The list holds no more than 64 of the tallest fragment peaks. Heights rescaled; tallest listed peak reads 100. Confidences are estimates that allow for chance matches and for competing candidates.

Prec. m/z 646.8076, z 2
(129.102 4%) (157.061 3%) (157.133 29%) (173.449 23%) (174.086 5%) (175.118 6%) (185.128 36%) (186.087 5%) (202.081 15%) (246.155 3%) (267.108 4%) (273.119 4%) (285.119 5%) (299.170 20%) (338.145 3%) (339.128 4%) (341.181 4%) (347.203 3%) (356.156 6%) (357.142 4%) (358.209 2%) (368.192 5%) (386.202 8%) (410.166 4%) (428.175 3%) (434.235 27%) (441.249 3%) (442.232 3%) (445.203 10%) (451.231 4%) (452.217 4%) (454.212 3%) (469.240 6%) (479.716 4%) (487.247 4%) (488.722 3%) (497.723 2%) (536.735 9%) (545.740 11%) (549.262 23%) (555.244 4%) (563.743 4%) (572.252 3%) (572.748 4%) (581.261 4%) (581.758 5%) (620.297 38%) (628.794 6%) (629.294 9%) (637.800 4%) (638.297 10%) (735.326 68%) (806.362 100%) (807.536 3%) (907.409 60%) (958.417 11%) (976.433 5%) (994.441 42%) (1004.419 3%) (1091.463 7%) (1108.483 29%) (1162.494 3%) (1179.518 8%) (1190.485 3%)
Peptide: LANSTADADSTAR, 99%
Error: +0.2 ppm; Cleavages seen: 12 of 12; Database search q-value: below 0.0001; From protein: Cysteine--tRNA ligase (cysS, C0CXI1); Residues: 381-393; Organism: [Clostridium] asparagiforme; Measured neutral mass: 1291.601 Da
Annotation:
(129.102 4%)(unknown) (157.061 3%)(unknown) (157.133 29%)(a_2) (173.449 23%)(unknown) (174.086 5%)(internal NS-CO) (175.118 6%)(y_1) (185.128 36%)(b_2) (186.087 5%)(internal AN) (202.081 15%)(internal NS) (246.155 3%)(y_2) (267.108 4%)(unknown) (273.119 4%)(internal ANS) (285.119 5%)(unknown) (299.170 20%)(b_3) (338.145 3%)(unknown) (339.128 4%)(unknown) (341.181 4%)(unknown) (347.203 3%)(y_3) (356.156 6%)(unknown) (357.142 4%)(unknown) (358.209 2%)(a_4) (368.192 5%)(b_4-H2O) (386.202 8%)(b_4) (410.166 4%)(unknown) (428.175 3%)(unknown) (434.235 27%)(y_4) (441.249 3%)(unknown) (442.232 3%)(unknown) (445.203 10%)(y_9-H2O 2+) (451.231 4%)(unknown) (452.217 4%)(unknown) (454.212 3%)(y_9 2+) (469.240 6%)(b_5-H2O) (479.716 4%)(unknown) (487.247 4%)(b_5) (488.722 3%)(y_10-H2O 2+) (497.723 2%)(y_10 2+) (536.735 9%)(unknown) (545.740 11%)(y_11-H2O 2+) (549.262 23%)(y_5) (555.244 4%)(unknown) (563.743 4%)(unknown) (572.252 3%)(unknown) (572.748 4%)(unknown) (581.261 4%)(y_12-H2O 2+) (581.758 5%)(y_12-H2O 2+ isotope) (620.297 38%)(y_6) (628.794 6%)(unknown) (629.294 9%)(unknown) (637.800 4%)(precursor-H2O 2+) (638.297 10%)(precursor-NH3 2+) (735.326 68%)(y_7) (806.362 100%)(y_8) (807.536 3%)(unknown) (907.409 60%)(y_9) (958.417 11%)(unknown) (976.433 5%)(y_10-H2O) (994.441 42%)(y_10) (1004.419 3%)(unknown) (1091.463 7%)(y_11-NH3) (1108.483 29%)(y_11) (1162.494 3%)(y_12-NH3) (1179.518 8%)(y_12) (1190.485 3%)(unknown)

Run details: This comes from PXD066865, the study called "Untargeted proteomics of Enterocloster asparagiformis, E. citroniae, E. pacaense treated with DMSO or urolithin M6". Sample conditions: material: cell lysate; treatment: vehicle (DMSO); time: 4 h. The protease used was trypsin. Acquisition was done on Orbitrap Fusion.